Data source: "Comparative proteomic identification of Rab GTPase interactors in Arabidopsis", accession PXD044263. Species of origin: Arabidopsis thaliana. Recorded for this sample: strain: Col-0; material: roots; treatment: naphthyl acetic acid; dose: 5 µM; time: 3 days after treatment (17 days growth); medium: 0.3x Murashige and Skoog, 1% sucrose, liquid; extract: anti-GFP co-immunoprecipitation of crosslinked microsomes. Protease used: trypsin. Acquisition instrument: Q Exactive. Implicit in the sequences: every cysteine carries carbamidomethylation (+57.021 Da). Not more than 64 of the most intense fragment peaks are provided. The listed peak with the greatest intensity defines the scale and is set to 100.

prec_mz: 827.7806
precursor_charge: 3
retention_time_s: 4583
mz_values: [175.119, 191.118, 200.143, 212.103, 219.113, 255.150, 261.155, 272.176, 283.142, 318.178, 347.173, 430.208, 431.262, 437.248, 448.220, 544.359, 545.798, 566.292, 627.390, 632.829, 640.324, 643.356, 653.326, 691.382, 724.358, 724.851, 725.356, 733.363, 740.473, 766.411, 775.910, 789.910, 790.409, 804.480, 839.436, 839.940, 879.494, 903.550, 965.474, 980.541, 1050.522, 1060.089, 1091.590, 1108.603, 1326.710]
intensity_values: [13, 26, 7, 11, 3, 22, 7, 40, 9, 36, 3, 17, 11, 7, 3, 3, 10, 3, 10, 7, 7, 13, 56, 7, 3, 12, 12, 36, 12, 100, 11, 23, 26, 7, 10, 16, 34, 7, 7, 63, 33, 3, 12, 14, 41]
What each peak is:
y2: 261.155
y3: 318.178
y4: 431.262
y6: 691.382
y7: 804.480
y8: 903.550
y19^2+: 1091.590
b10^2+: 632.829
b12^2+: 733.363
b13^2+: 789.910
b14^2+: 839.436
y7-CH4SO: 740.473
b12-H2O^2+: 724.358
b12-NH3^2+: 724.851
a2: 272.176
b12-NH3^2+ isotope: 725.356
b13^2+ isotope: 790.409
b14^2+ isotope: 839.940
Best hit: WLKELRDHADSNIVIM(ox)LIGNK
Reliability: 90%
Competing matches: none
Mods: oxidation on M16
Formula: C110H181N31O32S
Monoisotopic mass: 2480.3210 Da
Precursor error: -0.4 ppm
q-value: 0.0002
Measured neutral mass: 2480.320 Da
Order taken from the database: W1-L2, K3-D10, S11-N12, M16-L17, N20-K21